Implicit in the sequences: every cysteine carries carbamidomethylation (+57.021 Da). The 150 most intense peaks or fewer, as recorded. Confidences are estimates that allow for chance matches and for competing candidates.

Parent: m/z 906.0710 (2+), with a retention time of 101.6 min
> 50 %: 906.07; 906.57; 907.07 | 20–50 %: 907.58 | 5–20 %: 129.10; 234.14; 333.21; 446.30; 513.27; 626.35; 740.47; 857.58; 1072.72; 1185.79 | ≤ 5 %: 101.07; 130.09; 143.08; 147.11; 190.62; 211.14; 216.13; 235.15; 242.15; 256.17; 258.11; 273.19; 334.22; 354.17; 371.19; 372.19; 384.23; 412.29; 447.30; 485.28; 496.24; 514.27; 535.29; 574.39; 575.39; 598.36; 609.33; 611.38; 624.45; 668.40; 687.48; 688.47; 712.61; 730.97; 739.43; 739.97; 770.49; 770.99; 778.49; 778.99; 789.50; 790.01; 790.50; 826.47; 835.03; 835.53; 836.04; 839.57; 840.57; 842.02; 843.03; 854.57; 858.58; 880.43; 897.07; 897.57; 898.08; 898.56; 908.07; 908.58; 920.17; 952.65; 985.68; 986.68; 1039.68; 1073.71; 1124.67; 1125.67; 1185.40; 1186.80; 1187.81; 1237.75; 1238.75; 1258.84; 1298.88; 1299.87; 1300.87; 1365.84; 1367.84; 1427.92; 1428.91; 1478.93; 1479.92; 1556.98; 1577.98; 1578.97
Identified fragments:
ion	m/z
y1 +K	147.11
y2 +S	234.14
y3 +V	333.21
y4 +L	446.30
y5 +K	574.39
y6 +I	687.48
y8 +GL	857.58
y9 +K	985.68
y10 +S	1072.72
y11 +L	1185.79
y12 +L	1298.88
y13 +E	1427.92
y14(2+) +Q	778.49
y15(2+) +L	835.03
b2 +AA	143.08
b3 +L	256.17
b4 +Q	384.23
b5 +E	513.27
b6 +L	626.35
b7 +L	739.43
b8 +S	826.47
b11 +KGL	1124.67
b12 +I	1237.75
b13 +K	1365.84
b14 +L	1478.93
b14(2+)	739.97
b15(2+) +V	789.50
y1-H2O	129.10
y1-NH3	130.09
y2-H2O	216.13
y8-H2O	839.57
b5-NH3	496.24
b14-H2O(2+)	730.97
a6	598.36
prec-H2O(2+)	897.07
prec-NH3(2+)	897.57
prec(2+)	906.07
internal LQ	242.15
internal QE	258.11
internal LQE	371.19
immonium Q	101.07
y2 13C	235.15
y3 13C	334.22
internal LQE 13C	372.19
y4 13C	447.30
b5 13C	514.27
y5 13C	575.39
y14(2+) 13C	778.99
b15(2+) 13C	790.01
b15(2+) 13C2	790.50
y15(2+) 13C	835.53
y15(2+) 13C2	836.04
y8-H2O 13C	840.57
y8 13C	858.58
prec(2+) 13C	906.57
prec(2+) 13C2	907.07
prec(2+) 13C3	907.58
y9 13C	986.68
y10 13C	1073.71
b11 13C	1125.67
y11 13C	1186.80
y11 13C2	1187.81
b12 13C	1238.75
y13 13C	1428.91
b14 13C	1479.92
Best hit: AALQELLSKGLIKLVSK
Probability correct: 0.99
Mods: none | Formula: C83H151N21O23 | Calculated mass: 1810.1292 Da | Precursor error: -1.0 ppm | Share of listed intensity explained: 89% | Cleavages seen: 14 of 16 | Protein: Small ribosomal subunit protein eS25 (RPS25, P62851) | Location: 86-102 | Taxon: Homo sapiens | Neutral mass: 1810.127 Da | Order not fixed by the main ion series: G10-L11

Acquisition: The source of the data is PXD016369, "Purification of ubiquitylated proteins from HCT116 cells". Sample origin: Homo sapiens. The study asks which proteins become ubiquitylated when human colon carcinoma cells are exposed to hyperosmotic stress. HCT116 cells were treated with 0.2 M sucrose for 0, 15 or 30 min in two biological replicate experiments, and di-Gly (ubiquitin remnant) peptides were profiled label-free. Urea lysis with bortezomib; ubiquitylated proteins captured with biotinylated TR-TUBE and streptavidin beads, trypsin digestion, K-ε-GG antibody enrichment of di-Gly peptides, SDB/GC desalting; label-free LC-MS/MS on Q Exactive. The peptides result from digestion with trypsin. Mass spectrometer used: Q Exactive.